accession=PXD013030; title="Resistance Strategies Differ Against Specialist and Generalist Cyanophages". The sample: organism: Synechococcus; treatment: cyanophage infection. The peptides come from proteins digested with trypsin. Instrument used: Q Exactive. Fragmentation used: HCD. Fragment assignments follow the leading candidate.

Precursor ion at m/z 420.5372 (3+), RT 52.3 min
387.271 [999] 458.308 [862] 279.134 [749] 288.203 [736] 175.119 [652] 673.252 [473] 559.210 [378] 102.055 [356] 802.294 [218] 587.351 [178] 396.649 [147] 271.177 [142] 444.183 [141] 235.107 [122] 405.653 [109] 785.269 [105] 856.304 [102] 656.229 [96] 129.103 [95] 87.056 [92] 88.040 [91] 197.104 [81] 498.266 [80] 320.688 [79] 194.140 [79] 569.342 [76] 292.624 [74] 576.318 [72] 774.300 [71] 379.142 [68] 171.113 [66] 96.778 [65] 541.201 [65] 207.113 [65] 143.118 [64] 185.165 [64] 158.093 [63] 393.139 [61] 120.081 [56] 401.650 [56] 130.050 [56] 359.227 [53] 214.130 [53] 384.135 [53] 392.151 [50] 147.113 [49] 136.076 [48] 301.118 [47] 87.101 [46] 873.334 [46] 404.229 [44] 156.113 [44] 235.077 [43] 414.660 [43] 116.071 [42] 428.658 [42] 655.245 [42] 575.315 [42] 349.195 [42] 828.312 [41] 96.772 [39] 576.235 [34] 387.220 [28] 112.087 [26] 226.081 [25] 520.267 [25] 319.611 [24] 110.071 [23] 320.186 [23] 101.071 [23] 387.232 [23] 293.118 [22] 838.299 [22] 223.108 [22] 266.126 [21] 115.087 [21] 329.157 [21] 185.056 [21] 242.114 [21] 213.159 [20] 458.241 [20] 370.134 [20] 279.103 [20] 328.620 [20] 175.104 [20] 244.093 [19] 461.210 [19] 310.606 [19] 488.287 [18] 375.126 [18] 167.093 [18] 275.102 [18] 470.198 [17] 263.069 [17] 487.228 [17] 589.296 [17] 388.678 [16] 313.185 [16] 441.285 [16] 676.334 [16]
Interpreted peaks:
175.12,y1
288.20,y2
387.27,y3
194.14,y3^2+
458.31,y4
587.35,y5
214.13,b2
329.16,b3
444.18,b4
559.21,b5
673.25,b6
802.29,b7
401.65,b7^2+
873.33,b8
158.09,y1-17
271.18,y2-17
441.29,y4-17
569.34,y5-18
197.10,b2-17
541.20,b5-18
655.25,b6-18
656.23,b6-17
328.62,b6-17^2+
785.27,b7-17
393.14,b7-17^2+
856.30,b8-17
428.66,b8-17^2+
774.30,a7
143.12,internal AV-28
171.11,internal AV
185.17,internal VI-28
213.16,internal VI
226.08,internal NE-18
244.09,internal NE
87.06,imm. N
88.04,imm. D
102.06,imm. E
112.09,imm. R-17
Rank 1: GRDDDNEAVIR
Reliability: 0.99
PTMs: none
Molecular formula: C49H82N18O21
Theoretical neutral mass: 1258.5902 Da
Precursor mass error: -0.3 ppm
Share of listed intensity explained: 68%
Backbone bonds with an ion: 9 of 10
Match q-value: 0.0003
Observed mass: 1258.590 Da